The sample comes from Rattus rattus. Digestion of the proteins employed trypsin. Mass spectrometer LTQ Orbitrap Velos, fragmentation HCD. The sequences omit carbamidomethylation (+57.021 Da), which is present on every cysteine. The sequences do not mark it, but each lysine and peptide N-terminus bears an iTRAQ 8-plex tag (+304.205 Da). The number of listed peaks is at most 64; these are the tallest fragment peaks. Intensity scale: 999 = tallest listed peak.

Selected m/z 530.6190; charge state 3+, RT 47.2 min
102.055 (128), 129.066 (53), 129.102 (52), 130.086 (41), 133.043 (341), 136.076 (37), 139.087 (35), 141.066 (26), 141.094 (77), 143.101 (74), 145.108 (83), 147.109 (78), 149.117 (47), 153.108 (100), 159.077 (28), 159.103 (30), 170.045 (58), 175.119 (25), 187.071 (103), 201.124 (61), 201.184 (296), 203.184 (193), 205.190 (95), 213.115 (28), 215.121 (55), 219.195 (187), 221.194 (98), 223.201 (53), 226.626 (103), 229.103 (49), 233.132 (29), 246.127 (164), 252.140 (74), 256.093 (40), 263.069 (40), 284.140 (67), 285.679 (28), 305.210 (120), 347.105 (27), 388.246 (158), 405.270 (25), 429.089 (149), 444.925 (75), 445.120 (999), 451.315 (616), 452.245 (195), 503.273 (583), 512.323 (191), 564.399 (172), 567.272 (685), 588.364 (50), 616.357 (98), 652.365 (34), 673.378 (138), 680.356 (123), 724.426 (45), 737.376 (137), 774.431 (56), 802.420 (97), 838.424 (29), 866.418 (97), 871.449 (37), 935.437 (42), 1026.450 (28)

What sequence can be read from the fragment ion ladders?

Converting the precursor at m/z 530.6190 (3+) to neutral mass gives 1588.835 Da.

The y ladder begins at 19.018 (water plus a proton) and is read from the C-terminus:
y1 451.315: +432.297 = K(+304.21)
y2 564.399: +113.084 = L/I
y3 724.426: +160.027 = C(+57.02)
Last y -> MH+ (whole peptide): 865.42 = a gap, left open

b ladder, starting at 1.007 for a proton, read from the N-terminus:
b1 452.245: +451.238 = M(+15.99) with the terminal +304.21
b2 567.272: +115.027 = D
b3 680.356: +113.084 = L/I
b4 737.376: +57.020 = G
b5 866.418: +129.042 = E
b6 1026.450: +160.032 = C(+57.02)
Taking water and the last b ion from MH+ leaves 545.38 = a mass that would fit K(+304.21) + L/I

Matched to M[Oxidation]DLGECLK, 1588.841 Da calc. These steps cannot tell L from I.

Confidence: 99%
Fragment annotation: 567.272 b2, 451.315 y1, 503.273 b2-64, 133.043 Imm-C(cam), 452.245 b1, 564.399 y2, 673.378 b4-64, 737.376 b4, 102.055 Imm-E, 680.356 b3, 305.210 tag ion, 616.357 b3-64, 866.418 b5, 802.420 b5-64, 724.426 y3, 652.365 a3, 838.424 a5, 1026.450 b6, 347.105 int GEC